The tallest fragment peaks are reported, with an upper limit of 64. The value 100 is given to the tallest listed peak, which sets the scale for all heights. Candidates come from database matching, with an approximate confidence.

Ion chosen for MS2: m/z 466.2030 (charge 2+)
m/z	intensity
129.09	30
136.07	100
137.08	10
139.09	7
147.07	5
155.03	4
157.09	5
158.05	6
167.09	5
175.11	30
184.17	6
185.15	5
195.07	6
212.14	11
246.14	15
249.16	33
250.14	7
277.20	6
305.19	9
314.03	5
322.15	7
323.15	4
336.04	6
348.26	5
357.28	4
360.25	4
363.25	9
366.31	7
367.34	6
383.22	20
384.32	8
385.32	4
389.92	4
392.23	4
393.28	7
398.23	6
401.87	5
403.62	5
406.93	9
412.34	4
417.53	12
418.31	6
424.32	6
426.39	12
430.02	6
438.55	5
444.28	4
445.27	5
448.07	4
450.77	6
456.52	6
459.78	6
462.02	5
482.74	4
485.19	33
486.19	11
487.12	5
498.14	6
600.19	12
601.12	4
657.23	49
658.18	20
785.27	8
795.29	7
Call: GADLY(ph)GQK
Certainty: 40%
Other contenders: something unlisted (confidence 60%)
Ions assigned:
b(2) 129.09
y(1) 147.07
b(4) 357.28
b(5) 600.19
b(5) 13C 601.12
b(6) 657.23
b(6) 13C 658.18

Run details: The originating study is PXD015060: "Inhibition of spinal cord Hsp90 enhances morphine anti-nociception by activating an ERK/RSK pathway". This sample is of Mus musculus origin. Experimental condition: material: spinal cord lysate; extract: SDS-PAGE gel slice, in-gel trypsin digest. Note that the instrument was Orbitrap Fusion Lumos. The fragment scans are low resolution (about ±0.5 m/z).